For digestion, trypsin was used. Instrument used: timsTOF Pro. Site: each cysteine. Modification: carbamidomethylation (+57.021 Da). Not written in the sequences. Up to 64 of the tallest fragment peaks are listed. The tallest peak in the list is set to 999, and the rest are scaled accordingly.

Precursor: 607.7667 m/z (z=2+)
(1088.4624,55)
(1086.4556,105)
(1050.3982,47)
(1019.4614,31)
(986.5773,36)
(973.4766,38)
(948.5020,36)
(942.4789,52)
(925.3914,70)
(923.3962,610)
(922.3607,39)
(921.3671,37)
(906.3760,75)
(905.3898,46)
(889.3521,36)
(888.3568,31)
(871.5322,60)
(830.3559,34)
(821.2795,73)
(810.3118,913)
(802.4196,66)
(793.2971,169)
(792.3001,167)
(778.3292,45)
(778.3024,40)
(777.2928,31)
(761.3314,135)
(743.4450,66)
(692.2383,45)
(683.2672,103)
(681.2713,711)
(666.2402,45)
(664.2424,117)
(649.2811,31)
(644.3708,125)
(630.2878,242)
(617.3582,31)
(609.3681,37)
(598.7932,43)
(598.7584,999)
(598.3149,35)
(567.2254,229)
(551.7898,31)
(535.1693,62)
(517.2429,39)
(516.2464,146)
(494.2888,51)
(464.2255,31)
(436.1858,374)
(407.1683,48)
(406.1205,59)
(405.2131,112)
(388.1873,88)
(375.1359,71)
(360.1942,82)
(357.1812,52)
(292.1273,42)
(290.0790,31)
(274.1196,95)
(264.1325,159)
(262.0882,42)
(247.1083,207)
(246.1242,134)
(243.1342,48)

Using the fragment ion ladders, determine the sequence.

The precursor, m/z 607.7667 with charge state 2+, has neutral mass 1213.519 Da.

y series, read from the C-terminus, beginning at water plus a proton (19.018):
y(n) 436.1858: +417.1680 = a gap, left open
y(n) 567.2254: +131.0396 = M
y(n) 681.2713: +114.0459 = N
y(n) 810.3118: +129.0405 = E
y(n) 923.3962: +113.0844 = L/I
y(n) 1086.4556: +163.0594 = Y
Taking the last y ion from MH+ leaves 128.07 = Q

b fragments, read from the N-terminus, starting with one proton (1.007):
b2 292.1273: +291.1200 = a gap consistent with Q + Y
b3 405.2131: +113.0858 = L/I

These singly charged ions give only part of the sequence: QYLENM<gap 417.1680>. L stands for leucine or isoleucine, which have the same mass.

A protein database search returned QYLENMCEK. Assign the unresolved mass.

417.1680 Da is C(cam)EK, whose residues add up to 417.168.
Peptide mass: 1213.511 Da (calculated).

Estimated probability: 99%
Peak identities:
int LE 243.1342
a2 264.1325
b2-H2O 274.1196
int CE 290.0790
b2 292.1273
int ENM 375.1359
b3-NH3 388.1873
b3 405.2131
int NMC 406.1205
y3 436.1858
b4-H2O 516.2464
y4 567.2254
precursor-H2O++ 598.7584
b5-H2O 630.2878
y5-NH3 664.2424
y5 681.2713
b6-H2O 761.3314
y6-H2O 792.3001
y6-H2O 13C 793.2971
y6 810.3118
y7-H2O 905.3898
y7-NH3 906.3760
b7-H2O 921.3671
y7 923.3962
b8-H2O 1050.3982
y8 1086.4556